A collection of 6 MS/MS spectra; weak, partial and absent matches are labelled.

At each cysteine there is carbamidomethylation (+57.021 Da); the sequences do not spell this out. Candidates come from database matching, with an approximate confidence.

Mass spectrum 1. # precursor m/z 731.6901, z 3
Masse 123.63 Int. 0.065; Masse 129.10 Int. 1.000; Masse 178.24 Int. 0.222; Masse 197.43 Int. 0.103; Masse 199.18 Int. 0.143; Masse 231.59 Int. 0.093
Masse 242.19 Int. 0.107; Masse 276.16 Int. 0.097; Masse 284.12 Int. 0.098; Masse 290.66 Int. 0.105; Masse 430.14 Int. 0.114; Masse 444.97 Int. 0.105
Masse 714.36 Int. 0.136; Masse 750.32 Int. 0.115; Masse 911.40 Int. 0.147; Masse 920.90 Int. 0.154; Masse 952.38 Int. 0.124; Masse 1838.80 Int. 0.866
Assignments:
m/z 129.10: y1-H2O
m/z 199.18: a2
m/z 276.16: y2
m/z 284.12: PGE internal
m/z 750.32: y6
m/z 911.40: y16-NH3²⁺
m/z 952.38: y8
m/z 1838.80: y16
Suggested sequence: LLKPGETPNKYSDDETEEK (about even, 60%)

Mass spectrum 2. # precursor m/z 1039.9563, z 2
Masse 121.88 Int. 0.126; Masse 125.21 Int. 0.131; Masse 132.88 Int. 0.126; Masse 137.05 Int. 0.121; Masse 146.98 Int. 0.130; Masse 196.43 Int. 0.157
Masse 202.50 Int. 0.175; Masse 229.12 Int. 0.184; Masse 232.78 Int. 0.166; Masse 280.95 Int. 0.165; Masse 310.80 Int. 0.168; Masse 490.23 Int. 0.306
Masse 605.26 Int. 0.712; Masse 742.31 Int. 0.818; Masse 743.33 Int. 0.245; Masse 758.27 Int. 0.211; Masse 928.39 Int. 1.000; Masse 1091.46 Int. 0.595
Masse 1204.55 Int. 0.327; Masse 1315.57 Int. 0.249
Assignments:
m/z 229.12: b2
m/z 490.23: y4
m/z 605.26: y5
m/z 742.31: y6
m/z 928.39: y7
m/z 1091.46: y8
m/z 1204.55: y9
m/z 1315.57: y10-NH3
Suggested sequence: LDSNSETQLYWHDNNDK (highly likely, 90%)

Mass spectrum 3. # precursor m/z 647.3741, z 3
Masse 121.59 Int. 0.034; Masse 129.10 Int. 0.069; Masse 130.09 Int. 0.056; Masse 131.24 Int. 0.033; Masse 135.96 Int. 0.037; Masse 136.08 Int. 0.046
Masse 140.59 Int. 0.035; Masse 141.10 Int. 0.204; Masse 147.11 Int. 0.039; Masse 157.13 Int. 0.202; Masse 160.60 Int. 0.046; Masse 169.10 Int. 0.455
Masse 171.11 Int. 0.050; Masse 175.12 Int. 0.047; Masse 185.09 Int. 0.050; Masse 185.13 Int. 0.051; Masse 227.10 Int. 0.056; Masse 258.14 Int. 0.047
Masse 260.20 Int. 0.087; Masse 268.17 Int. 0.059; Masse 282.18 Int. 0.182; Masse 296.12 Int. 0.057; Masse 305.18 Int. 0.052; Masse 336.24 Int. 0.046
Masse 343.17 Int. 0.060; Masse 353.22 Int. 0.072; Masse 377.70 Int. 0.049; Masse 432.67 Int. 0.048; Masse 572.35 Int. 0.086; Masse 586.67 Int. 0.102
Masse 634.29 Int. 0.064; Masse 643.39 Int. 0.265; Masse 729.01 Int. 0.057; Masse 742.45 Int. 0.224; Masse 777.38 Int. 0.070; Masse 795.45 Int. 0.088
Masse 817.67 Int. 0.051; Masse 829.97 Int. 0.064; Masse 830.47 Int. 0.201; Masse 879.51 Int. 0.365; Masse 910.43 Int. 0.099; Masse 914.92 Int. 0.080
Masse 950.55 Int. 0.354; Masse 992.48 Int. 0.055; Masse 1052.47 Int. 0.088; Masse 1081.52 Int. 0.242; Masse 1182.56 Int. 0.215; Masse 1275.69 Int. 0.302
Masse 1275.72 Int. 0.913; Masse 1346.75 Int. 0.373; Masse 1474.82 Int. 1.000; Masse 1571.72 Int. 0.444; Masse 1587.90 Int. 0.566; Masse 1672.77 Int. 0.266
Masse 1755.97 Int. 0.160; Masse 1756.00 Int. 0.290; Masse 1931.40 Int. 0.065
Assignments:
m/z 141.10: PA-CO internal
m/z 157.13: a2
m/z 169.10: PA internal
m/z 171.11: LG internal
m/z 175.12: y1
m/z 185.13: b2
m/z 227.10: PE internal
m/z 282.18: b3
m/z 353.22: b4
m/z 572.35: y6
m/z 643.39: y7
m/z 742.45: y8
m/z 829.97: y18²⁺
m/z 879.51: y9
m/z 950.55: y10
m/z 1275.72: y13
m/z 1346.75: y14
m/z 1474.82: y16
m/z 1587.90: y17
m/z 1756.00: y19
Suggested sequence: ALPALGAAPEVAHVALGGVAR (almost certain, 99%)

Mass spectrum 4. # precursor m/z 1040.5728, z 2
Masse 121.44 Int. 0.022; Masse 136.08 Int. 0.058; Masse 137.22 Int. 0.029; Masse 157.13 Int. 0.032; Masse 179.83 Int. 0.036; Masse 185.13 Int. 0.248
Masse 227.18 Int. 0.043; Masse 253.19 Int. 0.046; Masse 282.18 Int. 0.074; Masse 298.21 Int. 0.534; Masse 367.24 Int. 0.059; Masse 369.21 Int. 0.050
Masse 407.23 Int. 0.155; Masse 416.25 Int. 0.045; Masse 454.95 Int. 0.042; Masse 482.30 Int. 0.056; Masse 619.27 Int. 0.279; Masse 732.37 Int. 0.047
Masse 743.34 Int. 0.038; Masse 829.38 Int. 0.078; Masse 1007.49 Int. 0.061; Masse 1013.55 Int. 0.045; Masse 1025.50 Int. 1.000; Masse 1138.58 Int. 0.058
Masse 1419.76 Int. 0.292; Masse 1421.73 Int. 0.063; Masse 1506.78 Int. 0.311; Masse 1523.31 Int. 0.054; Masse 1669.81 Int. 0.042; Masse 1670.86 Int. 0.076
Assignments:
m/z 136.08: immonium Y
m/z 157.13: a2
m/z 185.13: b2
m/z 227.18: LL internal
m/z 282.18: PAL internal
m/z 298.21: b3
m/z 407.23: y3
m/z 619.27: PVSGYD internal
m/z 829.38: y7
m/z 1007.49: y9-H2O
m/z 1025.50: y9
m/z 1138.58: y10
m/z 1419.76: y13
m/z 1506.78: y14
Suggested sequence: IALLYSPALIPVSGYDPYK (highly likely, 90%)

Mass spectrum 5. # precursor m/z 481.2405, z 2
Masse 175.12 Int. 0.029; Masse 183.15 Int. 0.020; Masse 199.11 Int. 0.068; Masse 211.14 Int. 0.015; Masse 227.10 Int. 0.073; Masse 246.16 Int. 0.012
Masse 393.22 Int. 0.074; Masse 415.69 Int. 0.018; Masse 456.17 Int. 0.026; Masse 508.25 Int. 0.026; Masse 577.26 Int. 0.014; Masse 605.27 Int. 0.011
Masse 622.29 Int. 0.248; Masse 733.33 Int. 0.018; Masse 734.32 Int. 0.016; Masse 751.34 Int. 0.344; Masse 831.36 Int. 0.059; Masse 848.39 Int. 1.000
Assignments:
m/z 175.12: y1
m/z 183.15: a2
m/z 199.11: PE-CO internal
m/z 211.14: b2
m/z 227.10: PE internal
m/z 246.16: y2
m/z 393.22: y3
m/z 415.69: y7-H2O²⁺
m/z 456.17: PEND internal
m/z 508.25: y4
m/z 605.27: y5-NH3
m/z 622.29: y5
m/z 733.33: y6-H2O
m/z 734.32: y6-NH3
m/z 751.34: y6
m/z 831.36: y7-NH3
m/z 848.39: y7
Suggested sequence: IPENDFAR (almost certain, 99%)

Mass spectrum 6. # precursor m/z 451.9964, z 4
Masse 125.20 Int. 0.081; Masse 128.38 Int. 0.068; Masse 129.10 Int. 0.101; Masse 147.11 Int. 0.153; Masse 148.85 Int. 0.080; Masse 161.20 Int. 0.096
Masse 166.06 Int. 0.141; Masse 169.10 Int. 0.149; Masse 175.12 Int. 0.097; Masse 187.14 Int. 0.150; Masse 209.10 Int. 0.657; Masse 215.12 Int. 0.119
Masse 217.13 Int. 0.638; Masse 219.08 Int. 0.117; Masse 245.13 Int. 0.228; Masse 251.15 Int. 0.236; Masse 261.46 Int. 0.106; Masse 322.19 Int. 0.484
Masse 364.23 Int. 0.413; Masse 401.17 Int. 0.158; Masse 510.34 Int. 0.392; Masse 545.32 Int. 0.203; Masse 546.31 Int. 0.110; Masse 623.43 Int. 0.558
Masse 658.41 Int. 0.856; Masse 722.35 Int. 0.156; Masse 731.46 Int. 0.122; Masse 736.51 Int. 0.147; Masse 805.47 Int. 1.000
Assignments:
m/z 129.10: y1-H2O
m/z 147.11: y1
m/z 187.14: y3²⁺
m/z 322.19: b3
m/z 364.23: LIH internal
m/z 401.17: PTSD internal
m/z 510.34: y4
m/z 623.43: y5
m/z 722.35: b7
m/z 736.51: y6
Suggested sequence: LAHPTSDMDTLIHLLK (highly likely, 90%)

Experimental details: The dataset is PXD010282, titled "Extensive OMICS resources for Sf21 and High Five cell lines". Species in the dataset: Spodoptera frugiperda and Trichoplusia ni. The enzyme used for digestion was trypsin. Where isotope peaks gave a fragment's charge, it was converted to its singly charged m/z.